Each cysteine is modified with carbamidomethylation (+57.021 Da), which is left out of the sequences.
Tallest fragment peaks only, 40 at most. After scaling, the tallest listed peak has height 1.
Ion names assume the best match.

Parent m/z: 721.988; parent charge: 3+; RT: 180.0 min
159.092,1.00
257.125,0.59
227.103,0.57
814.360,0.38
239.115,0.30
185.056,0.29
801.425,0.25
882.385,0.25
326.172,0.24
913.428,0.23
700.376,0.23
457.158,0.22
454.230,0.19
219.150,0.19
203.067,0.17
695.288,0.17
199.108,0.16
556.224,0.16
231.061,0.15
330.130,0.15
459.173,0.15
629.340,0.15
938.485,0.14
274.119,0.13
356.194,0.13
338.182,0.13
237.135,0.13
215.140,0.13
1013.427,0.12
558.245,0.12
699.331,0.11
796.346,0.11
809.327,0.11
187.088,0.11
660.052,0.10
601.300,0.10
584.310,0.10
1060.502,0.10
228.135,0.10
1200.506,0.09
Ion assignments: {"y(2) +HT": 257.125, "y(3) +V": 356.194, "y(5) +VE": 584.310, "y(6) +D": 699.331, "y(7) +D": 814.360, "y(8) +V": 913.428, "y(9) +F": 1060.502, "b(2) +DD": 231.061, "b(4) +PE": 457.158, "b(5) +V": 556.224, "y(2)-H2O": 239.115, "y(3)-H2O": 338.182, "y(7)-H2O": 796.346, "a(2)": 203.067, "int. PE-CO": 199.108, "int. PE": 227.103, "int. VQ": 228.135, "int. VH": 237.135, "int. SW": 274.119, "int. PEV": 326.172, "int. VDD": 330.130, "int. PEVQ": 454.230, "int. DDVE": 459.173, "int. PEVQF": 601.300, "imm W": 159.092}
Peptide call: DDPEVQFSWFVDDVEVHT
Reliability: 0.99
Modifications: none
Backbone bonds with an ion: 10 of 17
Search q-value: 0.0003
Neutral mass: 2162.942 Da
Residues the ladder does not order: P3-E4, Q6-W9, V14-E15, H17-T18

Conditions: Proteolysis: trypsin. Fragment spectra were generated by HCD and measured on Q Exactive HF.